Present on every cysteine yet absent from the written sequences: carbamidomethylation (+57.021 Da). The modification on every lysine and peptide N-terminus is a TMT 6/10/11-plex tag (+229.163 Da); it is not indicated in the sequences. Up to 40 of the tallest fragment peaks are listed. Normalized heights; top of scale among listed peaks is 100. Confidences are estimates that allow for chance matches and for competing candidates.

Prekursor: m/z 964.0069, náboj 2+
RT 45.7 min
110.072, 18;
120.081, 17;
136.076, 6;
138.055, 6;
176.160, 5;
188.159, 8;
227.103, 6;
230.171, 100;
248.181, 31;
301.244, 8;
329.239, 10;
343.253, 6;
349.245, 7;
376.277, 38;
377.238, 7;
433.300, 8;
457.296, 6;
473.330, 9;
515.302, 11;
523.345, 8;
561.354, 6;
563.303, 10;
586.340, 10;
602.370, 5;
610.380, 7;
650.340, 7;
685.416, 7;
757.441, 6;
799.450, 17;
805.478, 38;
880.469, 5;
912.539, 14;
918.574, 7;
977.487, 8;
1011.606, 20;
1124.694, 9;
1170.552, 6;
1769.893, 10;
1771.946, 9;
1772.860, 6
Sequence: FGESTTGFNFSFK [0.99]
Mods: only the fixed ones | Chemical formula: C85[13C]8H133N17[15N]2O25 | Monoisotopic mass: 1925.9929 Da | Precursor mass error: +3.3 ppm | Intensity explained: 40% | Backbone bonds with an ion: 7 of 12 | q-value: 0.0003 | Protein match: E3 SUMO-protein ligase RanBP2 (RANBP2, P49792) | Protein positions: 2260-2272 | Measured neutral mass: 1925.999 Da | Stretches of unproven order: G2-E3, T5-N9
Explained peaks: whole tag at 230.171; y1+ at 376.277; F immonium at 120.081; b3+ at 563.303; y2+ at 523.345; y3+ at 610.380; b4+ at 650.340; b1+ at 377.238; a1+ at 349.245; y4+ at 757.441; b9+ at 1170.552

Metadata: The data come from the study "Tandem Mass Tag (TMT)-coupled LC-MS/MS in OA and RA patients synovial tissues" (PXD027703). The sample derives from Homo sapiens. Experimental condition: run type: fraction series; material: synovial tissue; mixed groups: rheumatoid arthritis pools and osteoarthritis pools; extract: high pH reversed-phase peptide fraction. The sample was digested using trypsin. Note that the data were acquired on Q Exactive with HCD fragmentation.